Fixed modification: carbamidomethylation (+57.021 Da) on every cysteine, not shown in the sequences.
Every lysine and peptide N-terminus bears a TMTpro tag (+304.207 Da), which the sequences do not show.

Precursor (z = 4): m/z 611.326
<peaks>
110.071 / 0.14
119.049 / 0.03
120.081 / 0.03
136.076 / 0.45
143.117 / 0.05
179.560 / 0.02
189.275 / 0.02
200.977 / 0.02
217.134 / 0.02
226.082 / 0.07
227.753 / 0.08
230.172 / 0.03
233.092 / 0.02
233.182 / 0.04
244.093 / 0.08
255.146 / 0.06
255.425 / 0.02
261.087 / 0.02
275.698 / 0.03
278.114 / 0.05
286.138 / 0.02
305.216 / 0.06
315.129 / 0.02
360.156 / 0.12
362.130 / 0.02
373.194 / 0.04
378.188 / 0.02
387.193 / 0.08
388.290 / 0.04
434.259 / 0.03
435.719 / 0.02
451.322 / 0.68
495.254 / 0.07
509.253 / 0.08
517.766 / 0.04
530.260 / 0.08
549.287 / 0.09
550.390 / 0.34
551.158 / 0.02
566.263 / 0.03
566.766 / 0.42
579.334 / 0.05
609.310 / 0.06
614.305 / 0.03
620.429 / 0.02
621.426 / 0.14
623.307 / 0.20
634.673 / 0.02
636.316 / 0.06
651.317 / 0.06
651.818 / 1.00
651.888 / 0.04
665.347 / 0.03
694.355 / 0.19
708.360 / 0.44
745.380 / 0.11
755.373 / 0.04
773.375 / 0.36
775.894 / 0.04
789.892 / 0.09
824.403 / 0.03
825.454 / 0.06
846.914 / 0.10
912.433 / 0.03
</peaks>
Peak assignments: 110.07 = H immonium; 120.08 = F immonium; 136.08 = Y immonium; 226.08 = int(NE-H2O); 244.09 = int(NE); 275.70 = y2++; 278.11 = int(YN); 286.14 = int(DLG); 305.22 = cleaved tag; 315.13 = int(NEA); 360.16 = int(PFD); 378.19 = b4-H2O++; 387.19 = b4++; 434.26 = b1+; 435.72 = b5++; 451.32 = y1+; 509.25 = b6++; 530.26 = int(PFDLG); 549.29 = b2+; 550.39 = y2+; 566.77 = b7++; 614.31 = b8-H2O++; 621.43 = y3+; 623.31 = b8++; 636.32 = b3+; 651.82 = b9++; 708.36 = b10++; 745.38 = a4+; 755.37 = b4-H2O+; 773.38 = b4+; 789.89 = b11++; 846.91 = b12++
Candidate peptides: {"EDSHPFDLGLYNEAVK": "near certain, 99%"}
Elemental formula: C98[13C]14H170N22[15N]4O34
Explained intensity: 81%
Bond coverage: 15 of 15
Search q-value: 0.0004
Protein match: Replication protein A 14 kDa subunit (RPA3, P35244)
Protein positions: 89-104
Organism: Homo sapiens
Precursor neutral mass: 2441.275 Da

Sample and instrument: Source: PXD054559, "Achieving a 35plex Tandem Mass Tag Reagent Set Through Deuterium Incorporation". The biological source of the sample is Homo sapiens. Conditions of this sample: material: cells. The proteins had been digested by trypsin. For these spectra the fragmentation method was HCD.